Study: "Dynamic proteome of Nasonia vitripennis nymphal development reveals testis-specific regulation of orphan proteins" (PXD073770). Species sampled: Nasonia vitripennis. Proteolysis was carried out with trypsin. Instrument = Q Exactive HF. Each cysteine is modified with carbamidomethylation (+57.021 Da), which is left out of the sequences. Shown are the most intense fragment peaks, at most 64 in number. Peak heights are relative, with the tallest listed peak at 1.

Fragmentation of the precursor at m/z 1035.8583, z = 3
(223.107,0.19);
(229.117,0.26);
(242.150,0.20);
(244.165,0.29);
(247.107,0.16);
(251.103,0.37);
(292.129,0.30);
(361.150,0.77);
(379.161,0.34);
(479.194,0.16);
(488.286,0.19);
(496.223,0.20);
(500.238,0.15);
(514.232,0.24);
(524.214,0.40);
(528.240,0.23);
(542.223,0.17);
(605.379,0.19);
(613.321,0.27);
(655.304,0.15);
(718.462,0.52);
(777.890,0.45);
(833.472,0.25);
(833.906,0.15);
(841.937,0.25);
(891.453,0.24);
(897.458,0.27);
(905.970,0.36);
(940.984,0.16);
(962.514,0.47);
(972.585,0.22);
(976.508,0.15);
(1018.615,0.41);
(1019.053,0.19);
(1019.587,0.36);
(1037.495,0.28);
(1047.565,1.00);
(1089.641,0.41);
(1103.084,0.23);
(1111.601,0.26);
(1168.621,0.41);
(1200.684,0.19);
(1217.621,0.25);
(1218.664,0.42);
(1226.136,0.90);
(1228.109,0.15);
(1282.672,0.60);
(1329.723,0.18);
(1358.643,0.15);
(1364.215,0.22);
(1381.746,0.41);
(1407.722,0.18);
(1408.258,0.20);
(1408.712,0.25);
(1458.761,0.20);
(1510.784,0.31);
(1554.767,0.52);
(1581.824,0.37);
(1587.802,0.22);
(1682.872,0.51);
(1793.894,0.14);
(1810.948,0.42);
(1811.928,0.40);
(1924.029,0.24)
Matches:
* GAYSYIDNQGLIQTAEYEAGKDLGFLIR (prob. 99%)
Elemental formula: C140H213N35O45
Calculated monoisotopic mass: 3104.5455 Da
Error: +2.4 ppm
Bonds covered: 18 of 27
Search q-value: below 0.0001
Protein match: Cuticle protein 6 (A0A7M7HEC3)
Position in protein: 55-82
Residues whose order the peaks leave open: G1-Y3, Y17-E18, G20-D22, G24-R28
Assignments:
223.107	YS-CO internal
229.117	ID internal
242.150	IQ internal
251.103	YS internal
292.129	b(3)
361.150	b(4)-H2O
379.161	b(4)
514.232	a(5)
524.214	b(5)-H2O
542.223	b(5)
605.379	y(5)
655.304	b(6)
718.462	y(6)
841.937	y(15) 2+
897.458	y(16)-NH3 2+
905.970	y(16) 2+
962.514	y(17) 2+
1018.615	y(9)
1019.053	y(18) 2+
1047.565	y(19) 2+
1089.641	y(10)
1103.084	y(20)-NH3 2+
1111.601	y(20) 2+
1168.621	y(21) 2+
1200.684	y(11)-H2O
1217.621	y(22)-NH3 2+
1226.136	y(22) 2+
1282.672	y(23) 2+
1364.215	y(24) 2+
1381.746	y(12)
1407.722	y(25) 2+
1510.784	y(13)
1581.824	y(14)
1682.872	y(15)
1793.894	y(16)-NH3
1810.948	y(16)
1924.029	y(17)